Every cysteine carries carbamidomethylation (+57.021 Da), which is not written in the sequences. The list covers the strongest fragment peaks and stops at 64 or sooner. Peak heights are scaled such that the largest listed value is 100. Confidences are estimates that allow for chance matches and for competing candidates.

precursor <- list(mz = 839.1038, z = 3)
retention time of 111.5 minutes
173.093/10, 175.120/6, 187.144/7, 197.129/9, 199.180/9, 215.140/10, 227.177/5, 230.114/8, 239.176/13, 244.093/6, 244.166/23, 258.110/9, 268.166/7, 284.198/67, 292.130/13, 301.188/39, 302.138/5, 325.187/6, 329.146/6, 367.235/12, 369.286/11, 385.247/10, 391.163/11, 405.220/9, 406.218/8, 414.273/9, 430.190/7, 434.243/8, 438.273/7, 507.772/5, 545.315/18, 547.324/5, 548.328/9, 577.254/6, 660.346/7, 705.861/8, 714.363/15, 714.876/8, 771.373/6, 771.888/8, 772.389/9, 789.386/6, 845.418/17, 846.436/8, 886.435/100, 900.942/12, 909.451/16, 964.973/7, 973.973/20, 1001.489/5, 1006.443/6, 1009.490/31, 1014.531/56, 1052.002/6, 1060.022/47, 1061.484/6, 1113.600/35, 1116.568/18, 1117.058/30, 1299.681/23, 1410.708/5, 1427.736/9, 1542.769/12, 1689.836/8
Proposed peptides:
1) LGILTAEQFDQWVKPEDMLGPK - 99%
Calculated mass: 2514.2828 Da; Precursor mass error: +2.7 ppm; Observed mass: 2514.290 Da
Interpreted peaks: 244.166 (y_2) | 301.188 (y_3) | 414.273 (y_4) | 545.315 (y_5) | 660.346 (y_6) | 789.386 (y_7) | 886.435 (y_8) | 1014.531 (y_9) | 507.772 (y_9^2+) | 1113.600 (y_10) | 1299.681 (y_11) | 1427.736 (y_12) | 1542.769 (y_13) | 771.888 (y_13^2+) | 1689.836 (y_14) | 845.418 (y_14^2+) | 909.451 (y_15^2+) | 973.973 (y_16^2+) | 1009.490 (y_17^2+) | 1060.022 (y_18^2+) | 1116.568 (y_19^2+) | 284.198 (b_3) | 771.373 (y_7-H2O) | 1410.708 (y_12-NH3) | 705.861 (y_12-NH3^2+) | 900.942 (y_15-NH3^2+) | 964.973 (y_16-H2O^2+) | 173.093 (TA internal) | 187.144 (LT-CO internal) | 197.129 (LT-H2O internal) | 199.180 (IL-CO internal) | 215.140 (LT internal) | 227.177 (IL internal) | 230.114 (EQ-CO internal) | 244.093 (DQ internal) | 258.110 (EQ internal) | 268.166 (LGP internal) | 302.138 (TAE internal) | 329.146 (AEQ internal) | 385.247 (GILT internal) | 391.163 (QFD internal) | 772.389 (y_13^2+ 13C)

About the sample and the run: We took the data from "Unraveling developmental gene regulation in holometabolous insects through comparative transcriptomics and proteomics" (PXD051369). Taxon: Bombyx mori. Recorded for this sample: material: whole animal; time: pupa, day 3 post-pupation; stage: pupa. Proteins were subjected to digestion with trypsin. Data were collected with HCD fragmentation on Orbitrap Exploris 480.